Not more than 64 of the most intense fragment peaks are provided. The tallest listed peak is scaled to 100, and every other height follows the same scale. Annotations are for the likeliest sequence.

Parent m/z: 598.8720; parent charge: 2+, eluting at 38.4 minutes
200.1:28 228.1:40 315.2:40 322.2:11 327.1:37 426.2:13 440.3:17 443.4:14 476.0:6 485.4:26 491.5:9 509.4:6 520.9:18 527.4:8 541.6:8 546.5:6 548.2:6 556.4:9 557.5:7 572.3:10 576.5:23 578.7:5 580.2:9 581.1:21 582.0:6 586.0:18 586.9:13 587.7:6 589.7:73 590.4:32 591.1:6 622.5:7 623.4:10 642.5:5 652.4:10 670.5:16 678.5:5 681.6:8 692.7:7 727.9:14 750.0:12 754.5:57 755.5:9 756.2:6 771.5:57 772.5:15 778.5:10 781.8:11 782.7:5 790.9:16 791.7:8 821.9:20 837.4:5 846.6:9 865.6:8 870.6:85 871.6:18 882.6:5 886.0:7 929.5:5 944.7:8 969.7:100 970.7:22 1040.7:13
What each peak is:
mz,ion
315.2,y3 +PAK
443.4,y4 +K
556.4,y5 +L
670.5,y6 +N
771.5,y7 +T
870.6,y8 +V
969.7,y9 +V
485.4,y9²⁺
1040.7,y10 +A
520.9,y10²⁺
228.1,b2 +[+57.0215]-VA
327.1,b3 +V
426.2,b4 +V
527.4,b5 +T
754.5,b7 +NL
882.6,b8 +K
652.4,y6-H2O
509.4,b5-H2O
623.4,b6-H2O
865.6,b8-NH3
200.1,a2 or y2-H2O
589.7,precursor-H2O²⁺
755.5,b7+i
772.5,y7+i
871.6,y8+i
970.7,y9+i
Likeliest peptide: [+57.0215]-VAVVTNLKPAK [0.85]; or anything else [0.15]
Modifications: carbamidomethylation on the N-terminus | Chemical formula: C54H97N15O15 | Monoisotopic mass: 1195.7289 Da | Explained intensity: 66% | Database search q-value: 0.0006 | Order taken from the database: P9-K11

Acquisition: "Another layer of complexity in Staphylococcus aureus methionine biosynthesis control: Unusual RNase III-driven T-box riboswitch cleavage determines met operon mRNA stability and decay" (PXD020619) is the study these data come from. Organism: Staphylococcus aureus subsp. aureus str. Newman. Sample conditions: strain: Newman; material: cells; medium: chemically defined medium without methionine; treatment: methionine addition after methionine deprivation; dose: 10 mM methionine; time: 240 min after methionine addition; method: Orbitrap Elite, label-free. Digestion protease: trypsin. Spectra were acquired by CID fragmentation. Fragments were measured at unit resolution, so match them within 0.5 m/z.